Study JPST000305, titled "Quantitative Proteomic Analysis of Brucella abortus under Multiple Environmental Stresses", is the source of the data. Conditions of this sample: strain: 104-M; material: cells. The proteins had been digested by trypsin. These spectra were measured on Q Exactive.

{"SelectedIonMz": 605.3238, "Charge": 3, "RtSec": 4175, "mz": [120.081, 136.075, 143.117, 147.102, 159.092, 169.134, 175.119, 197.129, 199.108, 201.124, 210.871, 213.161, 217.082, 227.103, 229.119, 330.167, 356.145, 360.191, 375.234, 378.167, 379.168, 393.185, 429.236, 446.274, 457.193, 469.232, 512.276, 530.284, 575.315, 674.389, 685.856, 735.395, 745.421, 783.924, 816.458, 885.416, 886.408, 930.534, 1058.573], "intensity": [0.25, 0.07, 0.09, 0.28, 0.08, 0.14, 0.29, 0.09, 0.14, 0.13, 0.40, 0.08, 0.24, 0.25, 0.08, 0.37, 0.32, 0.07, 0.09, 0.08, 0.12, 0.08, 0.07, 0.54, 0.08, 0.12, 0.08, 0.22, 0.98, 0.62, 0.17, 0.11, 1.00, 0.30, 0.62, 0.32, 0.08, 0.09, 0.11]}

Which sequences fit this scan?
TDLVTPEELAAVEATVR
Certainty: almost certain
Could also be: none

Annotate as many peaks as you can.
175.119 y1; 199.108 TP internal; 201.124 VT internal; 213.161 LV internal; 217.082 b2; 227.103 PE internal; 229.119 DL internal; 330.167 b3; 356.145 PEE internal; 375.234 y3; 429.236 b4; 446.274 y4; 457.193 TPEE internal; 469.232 PEEL internal; 512.276 b5-18; 530.284 b5; 575.315 y5; 674.389 y6; 745.421 y7; 816.458 y8; 885.416 b8; 1058.573 y10

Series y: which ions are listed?
y1, y3, y4, y5, y6, y7, y8 and y10.

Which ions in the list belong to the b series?
b2, b3, b4, b5 and b8.

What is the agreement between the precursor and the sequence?
From the calculated m/z, 605.3229, an error of +1.5 ppm follows.

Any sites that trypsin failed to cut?
Missed cleavages: none.